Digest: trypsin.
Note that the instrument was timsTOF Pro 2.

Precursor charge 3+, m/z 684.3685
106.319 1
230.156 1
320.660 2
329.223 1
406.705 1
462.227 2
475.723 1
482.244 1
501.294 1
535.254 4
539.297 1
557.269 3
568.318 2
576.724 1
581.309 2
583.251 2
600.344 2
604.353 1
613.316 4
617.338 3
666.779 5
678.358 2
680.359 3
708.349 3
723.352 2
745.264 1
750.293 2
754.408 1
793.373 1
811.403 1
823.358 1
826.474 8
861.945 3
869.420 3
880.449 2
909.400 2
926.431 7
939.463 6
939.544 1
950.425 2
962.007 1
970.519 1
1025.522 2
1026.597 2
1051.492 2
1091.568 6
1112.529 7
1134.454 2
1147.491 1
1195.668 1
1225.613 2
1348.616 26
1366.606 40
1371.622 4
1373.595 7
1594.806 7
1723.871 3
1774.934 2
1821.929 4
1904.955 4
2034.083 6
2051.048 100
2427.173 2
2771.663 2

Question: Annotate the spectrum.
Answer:
329.223: b3+
568.318: b5-NH3+
613.316: y11++
678.358: p-H2O+++
811.403: y7+
826.474: b7+
861.945: y15++
909.400: y8-NH3+
926.431: y8+
939.544: b8+
1026.597: b9+
1112.529: y10+
1225.613: y11+
1594.806: y14+
1821.929: y16+
1904.955: b17+

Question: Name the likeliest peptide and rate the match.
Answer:
1) TKVQQLQISVDQHGDNLK: 99%